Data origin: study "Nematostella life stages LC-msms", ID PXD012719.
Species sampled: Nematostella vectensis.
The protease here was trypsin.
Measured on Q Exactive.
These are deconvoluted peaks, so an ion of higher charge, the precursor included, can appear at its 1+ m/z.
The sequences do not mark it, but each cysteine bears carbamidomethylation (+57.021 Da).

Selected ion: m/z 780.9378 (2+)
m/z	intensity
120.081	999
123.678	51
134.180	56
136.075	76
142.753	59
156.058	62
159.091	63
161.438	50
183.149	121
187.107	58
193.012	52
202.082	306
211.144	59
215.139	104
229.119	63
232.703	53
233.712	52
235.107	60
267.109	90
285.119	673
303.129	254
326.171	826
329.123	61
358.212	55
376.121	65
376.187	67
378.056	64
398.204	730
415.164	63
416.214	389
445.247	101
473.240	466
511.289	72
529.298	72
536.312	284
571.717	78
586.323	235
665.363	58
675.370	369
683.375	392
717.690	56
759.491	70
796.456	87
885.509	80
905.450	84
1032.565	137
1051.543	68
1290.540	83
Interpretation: NSTIIFPLPIDFIA [90%]
PTMs: none | Molecular formula: C76H117N15O20 | Error: +0.7 ppm | Bond coverage: 6 of 13 | Measured neutral mass: 1559.861 Da | Peptide ends: one end was not made by the enzyme | Stretches of unproven order: N1-S2, P7-L8, P9-A14
Interpreted peaks: [(120.08, "immonium F"), (326.17, "PID internal"), (398.20, "b4-H2O+"), (285.12, "b3-H2O+"), (473.24, "PIDF internal"), (683.38, "PLPIDF internal"), (416.21, "b4+"), (675.37, "y6+"), (202.08, "b2+"), (536.31, "PLPID internal"), (303.13, "b3+"), (586.32, "PIDFI internal"), (1032.57, "y9+"), (183.15, "PL-CO internal"), (215.14, "TI internal"), (885.51, "y8+"), (529.30, "b5+"), (511.29, "b5-H2O+"), (376.19, "IDF internal"), (229.12, "ID internal"), (211.14, "PL internal"), (358.21, "IFP internal")]